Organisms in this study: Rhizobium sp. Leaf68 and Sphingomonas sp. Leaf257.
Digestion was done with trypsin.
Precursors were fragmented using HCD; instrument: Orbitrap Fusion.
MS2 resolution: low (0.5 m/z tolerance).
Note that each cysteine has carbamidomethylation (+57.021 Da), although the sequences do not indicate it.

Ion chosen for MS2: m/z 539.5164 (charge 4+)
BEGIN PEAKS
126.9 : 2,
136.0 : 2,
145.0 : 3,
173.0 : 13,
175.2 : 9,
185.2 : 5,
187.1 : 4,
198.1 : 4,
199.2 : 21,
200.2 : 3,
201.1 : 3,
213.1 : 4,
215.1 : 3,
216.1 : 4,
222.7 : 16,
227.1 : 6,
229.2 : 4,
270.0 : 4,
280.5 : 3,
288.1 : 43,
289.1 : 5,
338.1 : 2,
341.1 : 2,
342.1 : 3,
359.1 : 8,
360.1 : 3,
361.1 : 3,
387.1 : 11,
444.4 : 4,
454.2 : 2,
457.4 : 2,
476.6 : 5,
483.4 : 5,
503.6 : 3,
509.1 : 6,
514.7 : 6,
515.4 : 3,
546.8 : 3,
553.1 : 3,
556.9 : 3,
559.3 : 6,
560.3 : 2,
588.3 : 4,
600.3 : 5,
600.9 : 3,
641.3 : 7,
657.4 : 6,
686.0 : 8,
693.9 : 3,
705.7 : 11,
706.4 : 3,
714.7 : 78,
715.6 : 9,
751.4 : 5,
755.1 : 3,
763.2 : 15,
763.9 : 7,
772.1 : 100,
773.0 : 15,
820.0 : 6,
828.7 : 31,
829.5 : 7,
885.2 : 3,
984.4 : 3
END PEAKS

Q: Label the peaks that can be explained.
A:
772.1  y13++
714.7  y12++
288.1  b3
828.7  y14++
222.7  y3++
763.2  y13-H2O++ or y13-NH3++
173.0  b2
705.7  y12-H2O++ or y12-NH3++
387.1  b4
175.2  y1
359.1  a4
686.0  y11++
559.3  y4
600.3  y9++
444.4  y3
270.0  b3-H2O
145.0  a2
136.0  immonium Y
560.3  y4 isotope

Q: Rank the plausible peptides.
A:
* DGDVIIDGGNSFYKDDIRR - confident

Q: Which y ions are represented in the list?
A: y1, y3, y4, y9, y11, y12, y13 and y14.

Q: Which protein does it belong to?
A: Decarboxylating 6-phosphogluconate dehydrogenase (gnd, A0ABU5LTV5, Sphingomonas sanguinis), residues 86 to 104.

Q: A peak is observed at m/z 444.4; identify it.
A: m/z: 444.4 | Ion: y3 | Description: the last 3 residues (IRR), charge 1+